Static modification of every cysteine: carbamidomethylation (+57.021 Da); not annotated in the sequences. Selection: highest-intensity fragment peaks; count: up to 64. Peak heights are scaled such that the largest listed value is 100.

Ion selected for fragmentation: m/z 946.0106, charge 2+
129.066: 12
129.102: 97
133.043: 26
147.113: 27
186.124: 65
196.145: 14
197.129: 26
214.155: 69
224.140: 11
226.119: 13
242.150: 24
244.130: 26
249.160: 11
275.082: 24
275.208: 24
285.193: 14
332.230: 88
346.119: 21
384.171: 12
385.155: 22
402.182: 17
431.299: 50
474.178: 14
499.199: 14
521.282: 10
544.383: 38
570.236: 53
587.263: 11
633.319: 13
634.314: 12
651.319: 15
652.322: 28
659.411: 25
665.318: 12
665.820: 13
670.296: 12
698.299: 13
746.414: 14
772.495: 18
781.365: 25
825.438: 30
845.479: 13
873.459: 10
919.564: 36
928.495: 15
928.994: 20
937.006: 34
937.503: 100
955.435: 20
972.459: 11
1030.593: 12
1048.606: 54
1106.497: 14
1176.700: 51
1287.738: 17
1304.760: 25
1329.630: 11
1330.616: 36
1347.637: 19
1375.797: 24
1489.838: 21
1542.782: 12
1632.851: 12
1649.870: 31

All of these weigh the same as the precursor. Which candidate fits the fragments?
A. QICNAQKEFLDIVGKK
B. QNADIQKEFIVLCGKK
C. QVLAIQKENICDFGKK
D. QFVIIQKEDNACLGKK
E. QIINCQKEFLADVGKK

The peptide is QICNAQKEFLDIVGKK (A).

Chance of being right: 99%
Peak identities: 129.10 is y1-H2O | 133.04 is Imm-C(cam) | 147.11 is y1 | 186.12 is internal-GK | 214.16 is a2 | 224.14 is b2-H2O | 242.15 is b2 | 275.08 is internal-CN | 275.21 is y2 | 285.19 is internal-VGK | 332.23 is y3 | 346.12 is internal-CNA | 384.17 is b3-H2O | 385.16 is b3-NH3 | 402.18 is b3 | 431.30 is y4 | 474.18 is internal-CNAQ | 499.20 is b4-NH3 | 544.38 is y5 | 570.24 is b5-NH3 | 587.26 is b5 | 659.41 is y6 | 665.32 is b11-H2O++ | 665.82 is b11-H2O++ 13C | 698.30 is b6-NH3 | 772.50 is y7 | 825.44 is y14++ | 919.56 is y8 | 937.01 is parent-H2O++ | 937.50 is parent-NH3++ | 955.44 is b8-NH3 | 972.46 is b8 | 1030.59 is y9-H2O | 1048.61 is y9 | 1176.70 is y10 | 1287.74 is y11-NH3 | 1304.76 is y11 | 1329.63 is b11-H2O | 1330.62 is b11-NH3 | 1347.64 is b11 | 1375.80 is y12 | 1489.84 is y13 | 1632.85 is y14-NH3 | 1649.87 is y14